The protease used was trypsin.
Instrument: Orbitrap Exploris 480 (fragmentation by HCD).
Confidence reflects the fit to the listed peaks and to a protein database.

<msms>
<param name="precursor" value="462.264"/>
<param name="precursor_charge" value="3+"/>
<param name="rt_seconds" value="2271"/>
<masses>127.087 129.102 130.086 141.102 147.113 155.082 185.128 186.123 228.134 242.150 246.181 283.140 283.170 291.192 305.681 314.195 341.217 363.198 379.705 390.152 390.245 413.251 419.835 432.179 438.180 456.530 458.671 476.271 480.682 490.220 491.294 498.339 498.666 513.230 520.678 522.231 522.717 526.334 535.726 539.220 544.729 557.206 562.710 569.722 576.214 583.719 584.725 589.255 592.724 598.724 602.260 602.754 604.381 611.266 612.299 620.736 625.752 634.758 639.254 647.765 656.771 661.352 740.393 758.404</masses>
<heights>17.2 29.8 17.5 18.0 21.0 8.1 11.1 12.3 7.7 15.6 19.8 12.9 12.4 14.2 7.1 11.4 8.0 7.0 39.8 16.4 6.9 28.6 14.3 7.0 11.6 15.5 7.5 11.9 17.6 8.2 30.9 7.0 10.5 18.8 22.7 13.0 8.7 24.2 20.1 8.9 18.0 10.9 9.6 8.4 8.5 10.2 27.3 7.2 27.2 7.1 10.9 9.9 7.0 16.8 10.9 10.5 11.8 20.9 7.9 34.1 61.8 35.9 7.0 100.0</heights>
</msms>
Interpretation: [Carbamidomethyl]-KVQLTPGQTEVK (favoured); alternatively K[Carbamidomethyl]VQLTPGQTEVK (outside chance)
The doubt is over which residue is modified.
Precursor neutral mass: 1383.770 Da
Peak labels, assuming the first:
y1-H2O: 129.10
y1-NH3: 130.09
y1: 147.11
b1: 186.12
y2: 246.18
int PGQ: 283.14
b5-NH3++: 305.68
b5++: 314.20
int VQL: 341.22
y7++: 379.71
b3: 413.25
y4: 476.27
a4: 498.34
int PGQTE: 513.23
b4: 526.33
int PGQTEV: 612.30
y6: 661.35
y7-H2O: 740.39
y7: 758.40